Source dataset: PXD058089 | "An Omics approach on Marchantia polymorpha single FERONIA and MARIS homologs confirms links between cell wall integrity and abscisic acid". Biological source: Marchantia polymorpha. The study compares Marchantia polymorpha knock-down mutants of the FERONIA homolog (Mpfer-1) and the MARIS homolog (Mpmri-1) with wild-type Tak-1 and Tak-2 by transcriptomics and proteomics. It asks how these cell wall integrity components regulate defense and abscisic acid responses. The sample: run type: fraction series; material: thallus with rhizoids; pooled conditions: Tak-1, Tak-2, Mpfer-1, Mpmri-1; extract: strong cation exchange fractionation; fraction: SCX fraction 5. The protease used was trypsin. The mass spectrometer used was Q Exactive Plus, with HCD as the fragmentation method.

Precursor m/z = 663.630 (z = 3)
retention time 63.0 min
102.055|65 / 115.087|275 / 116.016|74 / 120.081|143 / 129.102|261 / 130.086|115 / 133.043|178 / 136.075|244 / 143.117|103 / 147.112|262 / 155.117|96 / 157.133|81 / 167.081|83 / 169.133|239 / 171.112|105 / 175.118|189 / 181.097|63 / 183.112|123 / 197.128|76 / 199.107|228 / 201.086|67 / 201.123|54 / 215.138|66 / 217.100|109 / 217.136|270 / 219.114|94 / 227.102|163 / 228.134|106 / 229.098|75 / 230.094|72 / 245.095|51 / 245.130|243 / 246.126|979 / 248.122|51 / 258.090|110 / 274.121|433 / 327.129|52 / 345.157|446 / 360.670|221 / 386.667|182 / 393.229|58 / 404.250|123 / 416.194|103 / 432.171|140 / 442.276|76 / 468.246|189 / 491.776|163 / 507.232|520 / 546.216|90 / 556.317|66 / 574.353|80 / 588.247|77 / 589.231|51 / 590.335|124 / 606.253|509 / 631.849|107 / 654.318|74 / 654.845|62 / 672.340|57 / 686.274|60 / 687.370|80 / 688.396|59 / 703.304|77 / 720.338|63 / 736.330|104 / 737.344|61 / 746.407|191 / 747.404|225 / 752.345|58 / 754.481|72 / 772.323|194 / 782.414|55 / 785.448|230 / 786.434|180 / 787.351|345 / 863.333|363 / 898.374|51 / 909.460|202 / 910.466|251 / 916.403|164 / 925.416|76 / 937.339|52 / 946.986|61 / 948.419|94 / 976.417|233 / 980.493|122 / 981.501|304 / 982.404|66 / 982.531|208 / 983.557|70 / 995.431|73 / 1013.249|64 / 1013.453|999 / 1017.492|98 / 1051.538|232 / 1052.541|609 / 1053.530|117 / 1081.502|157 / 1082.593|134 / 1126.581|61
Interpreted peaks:
y1 +K	147.112
y4 +GTY	468.246
y7 +GFD	787.351
y8 +E	916.403
y9 +P	1013.453
y9(2+)	507.232
y13(2+)	772.323
b5	606.253
b6 +P	703.304
b7 +C[+57.0215]	863.333
b7(2+)	432.171
b8 +I	976.417
y1-H2O	129.102
y1-NH3	130.086
y9-H2O	995.431
b5-H2O	588.247
b5-NH3	589.231
b6-NH3	686.274
a8	948.419
int PEGFD	546.216
imm E	102.055
imm F	120.081
imm C(cam)	133.043
imm Y	136.075
Ranking:
* KTDTC[+57.0215]PC[+57.0215]IPEGFDGTYK [99%]
Mods: carbamidomethylation on C5 and carbamidomethylation on C7
Molecular formula: C85H129N21O30S2
Monoisotopic mass: 1987.8656 Da
Measured neutral mass: 1987.868 Da
Order not fixed by the main ion series: K1-T4, G11-D13, G14-Y16
Probable co-eluting peptide: C[+57.0215]LAAYGDAVSAVK (2+, m/z 662.83): b2 274.121, b3 345.157, y4 404.250, b4 416.194, y6 574.353, y8 746.407, y9 909.460, y11 1051.538